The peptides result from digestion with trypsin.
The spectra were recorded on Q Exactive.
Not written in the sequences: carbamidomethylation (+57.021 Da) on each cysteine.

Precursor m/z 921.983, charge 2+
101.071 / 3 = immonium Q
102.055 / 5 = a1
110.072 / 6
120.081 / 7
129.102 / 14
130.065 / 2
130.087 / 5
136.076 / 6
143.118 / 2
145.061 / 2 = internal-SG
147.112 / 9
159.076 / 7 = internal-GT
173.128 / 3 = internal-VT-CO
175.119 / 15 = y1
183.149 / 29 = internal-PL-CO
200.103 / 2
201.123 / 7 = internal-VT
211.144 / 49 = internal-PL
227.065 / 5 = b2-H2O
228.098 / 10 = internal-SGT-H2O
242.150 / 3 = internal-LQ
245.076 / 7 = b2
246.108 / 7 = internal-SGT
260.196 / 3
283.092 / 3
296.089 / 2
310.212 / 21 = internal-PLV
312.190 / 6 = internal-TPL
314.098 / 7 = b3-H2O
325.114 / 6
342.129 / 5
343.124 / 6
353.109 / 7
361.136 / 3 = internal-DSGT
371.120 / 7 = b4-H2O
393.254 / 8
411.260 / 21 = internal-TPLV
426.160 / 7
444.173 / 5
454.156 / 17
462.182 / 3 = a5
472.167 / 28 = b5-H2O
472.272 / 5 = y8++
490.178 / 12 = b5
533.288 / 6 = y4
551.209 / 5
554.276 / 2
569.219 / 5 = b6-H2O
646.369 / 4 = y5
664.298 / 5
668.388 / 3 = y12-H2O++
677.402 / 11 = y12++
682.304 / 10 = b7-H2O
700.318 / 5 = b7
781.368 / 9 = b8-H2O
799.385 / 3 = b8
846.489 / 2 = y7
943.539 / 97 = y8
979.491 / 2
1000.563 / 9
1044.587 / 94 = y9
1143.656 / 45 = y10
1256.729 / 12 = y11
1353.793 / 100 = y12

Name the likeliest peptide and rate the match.
EDSGTPLVTPSLLQMVR
ID confidence: confident, 99%
Could also be: n/a

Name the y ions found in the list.
y1, y4, y5, y7, y8, y9, y10, y11 and y12.

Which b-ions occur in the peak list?
b2, b5, b7 and b8.

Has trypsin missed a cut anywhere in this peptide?
None present.

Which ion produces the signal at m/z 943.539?
m/z: 943.539 | Ion: y8 | Description: the last 8 residues (PSLLQMVR), charge 1+